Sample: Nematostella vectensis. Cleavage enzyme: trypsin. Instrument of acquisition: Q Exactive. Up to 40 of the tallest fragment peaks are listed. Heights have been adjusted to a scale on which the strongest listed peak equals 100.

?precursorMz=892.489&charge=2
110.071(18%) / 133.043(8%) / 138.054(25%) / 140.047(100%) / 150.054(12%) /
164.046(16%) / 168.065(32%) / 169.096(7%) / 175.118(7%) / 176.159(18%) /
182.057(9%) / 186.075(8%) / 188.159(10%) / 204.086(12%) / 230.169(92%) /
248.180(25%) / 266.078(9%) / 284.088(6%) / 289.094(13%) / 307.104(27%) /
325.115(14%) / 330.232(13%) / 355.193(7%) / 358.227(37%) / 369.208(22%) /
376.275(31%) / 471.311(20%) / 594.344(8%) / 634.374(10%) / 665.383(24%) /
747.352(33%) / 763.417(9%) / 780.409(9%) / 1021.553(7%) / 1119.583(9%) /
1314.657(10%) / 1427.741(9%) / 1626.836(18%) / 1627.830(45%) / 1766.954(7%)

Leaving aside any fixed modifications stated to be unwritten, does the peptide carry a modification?
Yes, record a TMT 6/10/11-plex tag on the N-terminus and a TMT 6/10/11-plex tag on K12.

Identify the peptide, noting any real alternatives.
(tmt)-QLYEGAIDASMK(tmt), high, 99%

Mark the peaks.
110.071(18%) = unassigned / 133.043(8%) = unassigned / 138.054(25%) = unassigned / 140.047(100%) = unassigned / 150.054(12%) = unassigned /
164.046(16%) = unassigned / 168.065(32%) = unassigned / 169.096(7%) = unassigned / 175.118(7%) = unassigned / 176.159(18%) = unassigned /
182.057(9%) = unassigned / 186.075(8%) = unassigned / 188.159(10%) = unassigned / 204.086(12%) = unassigned / 230.169(92%) = tag ion /
248.180(25%) = unassigned / 266.078(9%) = unassigned / 284.088(6%) = unassigned / 289.094(13%) = unassigned / 307.104(27%) = unassigned /
325.115(14%) = unassigned / 330.232(13%) = a1 / 355.193(7%) = unassigned / 358.227(37%) = b1 / 369.208(22%) = unassigned /
376.275(31%) = y1 / 471.311(20%) = b2 / 594.344(8%) = y3 / 634.374(10%) = b3 / 665.383(24%) = y4 /
747.352(33%) = unassigned / 763.417(9%) = b4 / 780.409(9%) = y5 / 1021.553(7%) = y8 / 1119.583(9%) = b8 /
1314.657(10%) = unassigned / 1427.741(9%) = unassigned / 1626.836(18%) = unassigned / 1627.830(45%) = unassigned / 1766.954(7%) = unassigned

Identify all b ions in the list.
b1, b2, b3, b4 and b8.